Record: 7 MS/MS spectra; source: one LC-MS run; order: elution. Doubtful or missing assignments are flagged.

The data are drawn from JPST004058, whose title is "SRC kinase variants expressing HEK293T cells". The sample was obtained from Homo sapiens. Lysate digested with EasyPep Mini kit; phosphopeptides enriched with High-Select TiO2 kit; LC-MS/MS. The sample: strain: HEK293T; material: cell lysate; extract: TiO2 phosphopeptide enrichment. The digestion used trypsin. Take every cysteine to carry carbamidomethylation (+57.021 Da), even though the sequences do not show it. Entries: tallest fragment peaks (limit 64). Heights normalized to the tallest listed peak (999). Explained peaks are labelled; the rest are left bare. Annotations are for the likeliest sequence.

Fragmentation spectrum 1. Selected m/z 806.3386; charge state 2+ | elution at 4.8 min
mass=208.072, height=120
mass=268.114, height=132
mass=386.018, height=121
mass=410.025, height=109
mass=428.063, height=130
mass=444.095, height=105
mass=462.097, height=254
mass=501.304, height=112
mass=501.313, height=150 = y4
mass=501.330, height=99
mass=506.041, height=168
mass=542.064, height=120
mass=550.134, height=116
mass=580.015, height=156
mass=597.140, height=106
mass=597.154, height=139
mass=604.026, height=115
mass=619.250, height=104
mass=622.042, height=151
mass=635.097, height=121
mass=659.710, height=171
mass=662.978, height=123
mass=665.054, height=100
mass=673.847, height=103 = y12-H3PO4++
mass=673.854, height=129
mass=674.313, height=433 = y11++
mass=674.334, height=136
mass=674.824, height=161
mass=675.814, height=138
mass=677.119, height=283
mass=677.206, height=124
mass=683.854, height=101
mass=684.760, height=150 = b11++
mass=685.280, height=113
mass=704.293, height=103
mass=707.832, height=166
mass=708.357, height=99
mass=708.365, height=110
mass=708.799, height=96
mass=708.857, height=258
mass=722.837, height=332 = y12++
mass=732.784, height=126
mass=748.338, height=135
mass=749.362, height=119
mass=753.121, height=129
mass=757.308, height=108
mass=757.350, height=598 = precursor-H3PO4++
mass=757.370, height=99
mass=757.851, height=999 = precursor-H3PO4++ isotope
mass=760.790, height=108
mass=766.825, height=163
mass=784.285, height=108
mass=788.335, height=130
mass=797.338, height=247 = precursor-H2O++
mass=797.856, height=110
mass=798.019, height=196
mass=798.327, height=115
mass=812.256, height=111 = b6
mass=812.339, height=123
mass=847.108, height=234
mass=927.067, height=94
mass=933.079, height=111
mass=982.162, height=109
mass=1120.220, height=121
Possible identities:
* S[+79.9663]PHRSS[+79.9663]PSDTRPK 0.45
* S[+79.9663]PHRS[+79.9663]SPSDTRPK 0.25
* S[+79.9663]PHRSSPS[+79.9663]DTRPK 0.15
Positional isomers that this scan does not fully resolve.
Precursor neutral mass: 1610.663 Da

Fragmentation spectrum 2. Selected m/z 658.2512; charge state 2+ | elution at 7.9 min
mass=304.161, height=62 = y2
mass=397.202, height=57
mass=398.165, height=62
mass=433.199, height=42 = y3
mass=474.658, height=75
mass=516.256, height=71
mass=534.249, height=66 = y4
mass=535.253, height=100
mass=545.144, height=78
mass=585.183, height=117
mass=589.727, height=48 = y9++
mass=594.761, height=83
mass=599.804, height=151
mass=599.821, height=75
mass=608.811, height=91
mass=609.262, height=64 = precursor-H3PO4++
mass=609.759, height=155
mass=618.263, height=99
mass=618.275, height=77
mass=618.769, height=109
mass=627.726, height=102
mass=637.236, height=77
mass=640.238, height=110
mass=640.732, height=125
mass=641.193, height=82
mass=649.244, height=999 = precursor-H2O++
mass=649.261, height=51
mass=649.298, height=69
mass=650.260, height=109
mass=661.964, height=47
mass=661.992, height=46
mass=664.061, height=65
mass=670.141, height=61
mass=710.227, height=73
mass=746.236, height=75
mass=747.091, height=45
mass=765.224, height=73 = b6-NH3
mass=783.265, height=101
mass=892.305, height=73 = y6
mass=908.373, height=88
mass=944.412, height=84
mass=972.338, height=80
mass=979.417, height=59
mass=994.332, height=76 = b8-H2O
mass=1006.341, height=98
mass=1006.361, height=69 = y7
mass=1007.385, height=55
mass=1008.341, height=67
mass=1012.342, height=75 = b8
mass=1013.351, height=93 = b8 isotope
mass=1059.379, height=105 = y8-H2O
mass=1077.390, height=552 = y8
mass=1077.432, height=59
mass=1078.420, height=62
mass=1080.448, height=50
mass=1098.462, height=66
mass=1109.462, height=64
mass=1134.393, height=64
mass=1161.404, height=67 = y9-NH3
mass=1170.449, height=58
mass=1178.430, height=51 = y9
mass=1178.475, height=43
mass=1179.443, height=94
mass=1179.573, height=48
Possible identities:
* HTANY[+79.9663]DTEER 0.99
Formula: C50H75N16O24P
Precursor neutral mass: 1314.488 Da

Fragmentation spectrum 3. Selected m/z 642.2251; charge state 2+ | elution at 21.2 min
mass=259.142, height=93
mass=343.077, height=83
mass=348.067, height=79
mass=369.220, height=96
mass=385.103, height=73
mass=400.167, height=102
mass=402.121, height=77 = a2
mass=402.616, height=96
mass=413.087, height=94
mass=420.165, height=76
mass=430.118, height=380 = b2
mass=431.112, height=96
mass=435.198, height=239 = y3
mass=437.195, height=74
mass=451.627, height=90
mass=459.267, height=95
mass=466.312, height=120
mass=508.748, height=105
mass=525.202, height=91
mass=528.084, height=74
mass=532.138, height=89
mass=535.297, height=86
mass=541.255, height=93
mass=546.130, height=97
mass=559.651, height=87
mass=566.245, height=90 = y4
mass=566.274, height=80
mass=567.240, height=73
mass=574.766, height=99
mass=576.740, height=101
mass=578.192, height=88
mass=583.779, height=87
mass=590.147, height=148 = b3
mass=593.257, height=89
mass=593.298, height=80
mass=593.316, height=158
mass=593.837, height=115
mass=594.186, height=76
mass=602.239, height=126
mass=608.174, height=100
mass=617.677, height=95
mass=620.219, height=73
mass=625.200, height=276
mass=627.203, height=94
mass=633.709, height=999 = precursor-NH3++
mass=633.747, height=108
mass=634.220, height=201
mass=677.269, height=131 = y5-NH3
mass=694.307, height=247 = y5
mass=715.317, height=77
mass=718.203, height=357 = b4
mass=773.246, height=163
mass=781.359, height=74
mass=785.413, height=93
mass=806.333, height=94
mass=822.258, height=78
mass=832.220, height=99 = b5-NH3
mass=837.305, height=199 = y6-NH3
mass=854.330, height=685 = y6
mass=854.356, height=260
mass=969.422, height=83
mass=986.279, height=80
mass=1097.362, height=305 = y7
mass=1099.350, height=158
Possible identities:
* WY[+79.9663]CQMCQK 0.99
Formula: C51H75N14O17PS3
Precursor neutral mass: 1282.436 Da

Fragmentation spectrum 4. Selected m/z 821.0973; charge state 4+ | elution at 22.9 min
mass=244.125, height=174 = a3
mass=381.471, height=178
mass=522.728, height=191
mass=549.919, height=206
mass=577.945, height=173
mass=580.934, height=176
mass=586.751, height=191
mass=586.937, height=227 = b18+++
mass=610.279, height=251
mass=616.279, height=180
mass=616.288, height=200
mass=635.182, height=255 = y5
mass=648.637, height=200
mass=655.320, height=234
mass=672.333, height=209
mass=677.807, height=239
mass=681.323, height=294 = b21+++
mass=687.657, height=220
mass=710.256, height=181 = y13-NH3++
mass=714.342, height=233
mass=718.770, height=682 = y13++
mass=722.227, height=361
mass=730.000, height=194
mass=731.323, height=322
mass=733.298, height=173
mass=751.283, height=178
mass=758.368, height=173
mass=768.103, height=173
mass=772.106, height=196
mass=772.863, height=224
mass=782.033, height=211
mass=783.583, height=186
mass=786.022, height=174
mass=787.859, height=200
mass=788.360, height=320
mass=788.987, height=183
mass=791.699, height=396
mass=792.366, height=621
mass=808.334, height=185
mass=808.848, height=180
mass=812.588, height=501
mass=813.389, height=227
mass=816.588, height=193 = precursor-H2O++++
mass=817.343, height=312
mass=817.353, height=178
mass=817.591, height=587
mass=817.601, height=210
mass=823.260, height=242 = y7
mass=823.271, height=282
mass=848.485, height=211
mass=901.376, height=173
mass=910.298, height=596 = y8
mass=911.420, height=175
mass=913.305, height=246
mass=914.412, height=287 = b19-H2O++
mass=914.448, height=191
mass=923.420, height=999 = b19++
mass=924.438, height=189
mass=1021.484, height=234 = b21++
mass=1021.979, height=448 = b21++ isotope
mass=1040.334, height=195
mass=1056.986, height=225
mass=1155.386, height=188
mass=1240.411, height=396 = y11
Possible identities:
* SPSPSSPAAVNHHSSSDISPVSNESTSS[+79.9663]S[+79.9663]PGK 0.50
* SPSPSSPAAVNHHSSSDISPVSNESTS[+79.9663]SS[+79.9663]PGK 0.05
Positional isomers that this scan does not fully resolve.
Precursor neutral mass: 3280.360 Da

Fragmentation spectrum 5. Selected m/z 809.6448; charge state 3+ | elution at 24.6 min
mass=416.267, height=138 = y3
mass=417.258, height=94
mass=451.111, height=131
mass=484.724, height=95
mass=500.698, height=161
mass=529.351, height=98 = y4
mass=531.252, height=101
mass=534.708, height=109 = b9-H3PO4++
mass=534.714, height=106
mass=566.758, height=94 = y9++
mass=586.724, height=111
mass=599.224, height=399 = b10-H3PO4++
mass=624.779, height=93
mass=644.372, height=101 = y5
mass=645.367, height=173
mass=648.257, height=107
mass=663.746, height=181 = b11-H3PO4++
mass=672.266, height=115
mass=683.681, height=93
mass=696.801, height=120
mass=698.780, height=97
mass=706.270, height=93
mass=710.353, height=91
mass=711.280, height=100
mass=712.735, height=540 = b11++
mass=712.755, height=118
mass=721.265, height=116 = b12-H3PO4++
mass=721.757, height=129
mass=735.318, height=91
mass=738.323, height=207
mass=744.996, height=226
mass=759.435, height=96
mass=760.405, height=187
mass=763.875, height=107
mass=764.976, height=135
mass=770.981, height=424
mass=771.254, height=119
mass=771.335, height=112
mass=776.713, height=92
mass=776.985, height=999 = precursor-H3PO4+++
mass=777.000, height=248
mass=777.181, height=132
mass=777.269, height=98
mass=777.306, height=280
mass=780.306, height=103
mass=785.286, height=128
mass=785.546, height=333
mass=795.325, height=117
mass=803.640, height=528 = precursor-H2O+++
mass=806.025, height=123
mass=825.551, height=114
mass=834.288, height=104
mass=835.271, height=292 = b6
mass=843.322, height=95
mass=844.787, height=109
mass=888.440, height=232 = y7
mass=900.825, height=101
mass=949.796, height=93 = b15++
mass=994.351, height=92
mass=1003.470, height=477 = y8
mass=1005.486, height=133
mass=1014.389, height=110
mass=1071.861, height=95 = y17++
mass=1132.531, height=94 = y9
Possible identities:
* RKTS[+79.9663]S[+79.9663]DDESEEDEDDLLQR 0.25
* RKT[+79.9663]S[+79.9663]SDDESEEDEDDLLQR 0.20
* RKTSS[+79.9663]DDES[+79.9663]EEDEDDLLQR 0.15
* RKTS[+79.9663]SDDES[+79.9663]EEDEDDLLQR 0.15
Positional isomers that this scan does not fully resolve.
Precursor neutral mass: 2425.913 Da

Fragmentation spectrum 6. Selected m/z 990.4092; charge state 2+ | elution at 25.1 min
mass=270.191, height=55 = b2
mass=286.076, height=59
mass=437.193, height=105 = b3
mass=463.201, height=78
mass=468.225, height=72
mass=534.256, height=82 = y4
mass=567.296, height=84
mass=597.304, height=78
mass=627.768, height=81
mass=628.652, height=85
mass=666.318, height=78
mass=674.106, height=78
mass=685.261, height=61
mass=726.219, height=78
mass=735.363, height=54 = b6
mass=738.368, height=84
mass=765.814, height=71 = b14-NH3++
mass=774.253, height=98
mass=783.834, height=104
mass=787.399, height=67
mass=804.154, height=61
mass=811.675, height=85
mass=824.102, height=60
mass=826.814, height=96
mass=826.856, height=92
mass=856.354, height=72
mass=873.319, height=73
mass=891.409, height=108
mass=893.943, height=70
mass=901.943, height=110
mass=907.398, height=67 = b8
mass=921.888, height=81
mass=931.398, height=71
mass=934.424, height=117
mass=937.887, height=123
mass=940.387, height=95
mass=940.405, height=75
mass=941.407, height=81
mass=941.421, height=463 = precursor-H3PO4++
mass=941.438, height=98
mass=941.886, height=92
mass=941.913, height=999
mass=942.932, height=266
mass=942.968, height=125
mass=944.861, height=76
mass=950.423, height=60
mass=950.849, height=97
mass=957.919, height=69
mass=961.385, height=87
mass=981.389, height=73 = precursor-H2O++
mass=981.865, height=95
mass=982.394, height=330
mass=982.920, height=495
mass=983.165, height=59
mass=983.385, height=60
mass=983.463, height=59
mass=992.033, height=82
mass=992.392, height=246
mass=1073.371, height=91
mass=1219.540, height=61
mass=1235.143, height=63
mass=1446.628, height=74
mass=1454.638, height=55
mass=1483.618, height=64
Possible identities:
* RLS[+79.9663]LGQGDS[+79.9663]TEAATEER 0.65
* RLS[+79.9663]LGQGDST[+79.9663]EAATEER 0.20
Positional isomers that this scan does not fully resolve.
Precursor neutral mass: 1978.804 Da

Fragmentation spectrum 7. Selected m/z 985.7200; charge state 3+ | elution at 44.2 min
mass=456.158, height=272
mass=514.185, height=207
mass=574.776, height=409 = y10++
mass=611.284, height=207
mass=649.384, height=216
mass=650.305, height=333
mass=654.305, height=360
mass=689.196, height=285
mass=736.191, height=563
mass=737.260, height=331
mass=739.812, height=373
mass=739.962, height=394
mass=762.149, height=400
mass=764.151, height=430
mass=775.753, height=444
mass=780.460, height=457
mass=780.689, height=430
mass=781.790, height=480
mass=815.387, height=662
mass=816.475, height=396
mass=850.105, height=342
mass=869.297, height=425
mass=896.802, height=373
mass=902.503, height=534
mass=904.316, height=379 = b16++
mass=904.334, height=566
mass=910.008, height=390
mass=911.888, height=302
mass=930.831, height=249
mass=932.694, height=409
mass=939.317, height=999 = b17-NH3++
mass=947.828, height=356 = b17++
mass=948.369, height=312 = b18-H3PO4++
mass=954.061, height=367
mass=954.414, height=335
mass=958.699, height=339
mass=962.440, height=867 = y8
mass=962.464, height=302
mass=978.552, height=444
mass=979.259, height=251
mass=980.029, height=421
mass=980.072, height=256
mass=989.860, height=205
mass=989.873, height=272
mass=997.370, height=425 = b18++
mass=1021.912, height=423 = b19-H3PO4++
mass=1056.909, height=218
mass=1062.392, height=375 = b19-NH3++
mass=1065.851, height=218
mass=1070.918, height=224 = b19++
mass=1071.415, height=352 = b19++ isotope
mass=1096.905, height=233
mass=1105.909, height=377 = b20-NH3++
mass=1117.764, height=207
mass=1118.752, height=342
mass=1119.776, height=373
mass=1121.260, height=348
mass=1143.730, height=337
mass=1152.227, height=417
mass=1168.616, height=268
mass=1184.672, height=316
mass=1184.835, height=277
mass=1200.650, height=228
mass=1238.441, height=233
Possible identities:
* S[+79.9663]EDDSAKFDSNEEDSASVFSPS[+79.9663]FGLK 0.20
* S[+79.9663]EDDSAKFDSNEEDSASVFS[+79.9663]PSFGLK 0.10
* SEDDSAKFDSNEEDS[+79.9663]ASVFSPS[+79.9663]FGLK 0.05
Positional isomers that this scan does not fully resolve.
Precursor neutral mass: 2954.138 Da